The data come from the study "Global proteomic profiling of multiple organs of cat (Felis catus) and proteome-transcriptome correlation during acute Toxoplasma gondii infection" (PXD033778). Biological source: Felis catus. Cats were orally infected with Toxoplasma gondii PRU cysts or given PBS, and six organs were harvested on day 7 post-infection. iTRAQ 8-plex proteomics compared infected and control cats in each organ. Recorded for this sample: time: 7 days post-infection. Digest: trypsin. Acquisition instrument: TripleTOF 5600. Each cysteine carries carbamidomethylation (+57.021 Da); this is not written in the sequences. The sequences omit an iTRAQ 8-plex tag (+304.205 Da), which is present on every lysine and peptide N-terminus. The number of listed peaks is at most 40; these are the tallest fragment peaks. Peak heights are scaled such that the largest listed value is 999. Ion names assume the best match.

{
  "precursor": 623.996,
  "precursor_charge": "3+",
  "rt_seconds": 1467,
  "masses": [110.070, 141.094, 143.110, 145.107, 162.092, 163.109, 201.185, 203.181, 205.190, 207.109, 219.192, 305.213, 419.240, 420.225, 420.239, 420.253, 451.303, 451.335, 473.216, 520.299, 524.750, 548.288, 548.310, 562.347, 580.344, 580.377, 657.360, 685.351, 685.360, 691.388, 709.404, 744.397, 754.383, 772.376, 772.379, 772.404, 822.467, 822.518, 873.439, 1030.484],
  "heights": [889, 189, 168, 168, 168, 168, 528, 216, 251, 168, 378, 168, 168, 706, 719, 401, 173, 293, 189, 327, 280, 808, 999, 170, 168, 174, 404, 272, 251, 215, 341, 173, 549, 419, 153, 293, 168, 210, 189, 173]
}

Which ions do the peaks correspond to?
ion	m/z
y3 +EEK	709.404
b1 +D	420.239
b2 +Q	548.288
b3 +H	685.360
b4 +S	772.379
b6 2+ +FE	524.750
y2-H2O	562.347
y3-H2O	691.388
b4-H2O	754.383
b6-H2O	1030.484
a2	520.299
a3	657.360
a4	744.397
H immonium	110.070
tag ion	305.213

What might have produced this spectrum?
DQHSFELEEK 0.99

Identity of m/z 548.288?
Peak m/z 548.288 -> b2: the first 2 residues (DQ), charge 1+.

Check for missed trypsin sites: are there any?
Count: 0.

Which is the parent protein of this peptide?
GB1/RHD3-type G domain-containing protein (ATL3, A0ABI8AGF4), residues 17 to 26.

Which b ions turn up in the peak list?
b1, b2, b3, b4 and b6.